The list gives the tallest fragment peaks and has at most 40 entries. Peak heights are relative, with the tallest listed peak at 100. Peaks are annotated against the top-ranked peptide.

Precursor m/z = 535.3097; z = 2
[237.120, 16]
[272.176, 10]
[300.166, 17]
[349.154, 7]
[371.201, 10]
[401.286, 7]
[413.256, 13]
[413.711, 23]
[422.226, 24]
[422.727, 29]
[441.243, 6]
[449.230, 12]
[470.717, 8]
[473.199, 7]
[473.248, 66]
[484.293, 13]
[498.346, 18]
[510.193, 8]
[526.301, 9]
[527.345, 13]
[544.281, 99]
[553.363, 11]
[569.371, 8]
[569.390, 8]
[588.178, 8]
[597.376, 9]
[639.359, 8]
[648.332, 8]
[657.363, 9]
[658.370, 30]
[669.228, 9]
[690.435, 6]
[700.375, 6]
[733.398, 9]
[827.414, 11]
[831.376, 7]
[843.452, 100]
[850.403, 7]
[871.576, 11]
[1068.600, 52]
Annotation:
473.248,y5
544.281,y6 +A
657.363,y7 +I
843.452,y8 +W
422.226,y8²⁺
413.256,b3 +LIW
597.376,b5 +IA
639.359,y7-H2O
413.711,y8-NH3²⁺
526.301,precursor-H2O²⁺
484.293,internal IWIA
Peptide call: LIWIAPSGGR, 0.90
Modifications: none | Molecular formula: C50H80N14O12 | Error: -3.0 ppm | Matched intensity: 51% | Cleavages seen: 4 of 9 | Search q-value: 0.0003 | Observed mass: 1068.605 Da

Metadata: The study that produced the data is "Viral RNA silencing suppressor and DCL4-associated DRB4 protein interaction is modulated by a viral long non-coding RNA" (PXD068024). The sample under study is from Nicotiana benthamiana. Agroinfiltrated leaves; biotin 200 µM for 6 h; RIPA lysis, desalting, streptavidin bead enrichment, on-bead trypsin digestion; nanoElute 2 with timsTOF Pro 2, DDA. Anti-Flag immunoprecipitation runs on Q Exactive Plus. Experimental condition: material: leaf; treatment: TurboID-EYFP-p14 (bait); extract: streptavidin enrichment of biotinylated proteins; dose: 200 µM biotin; time: 40 h post-infiltration plus 6 h biotin; method: timsTOF Pro 2, DDA. The proteins underwent trypsin digestion.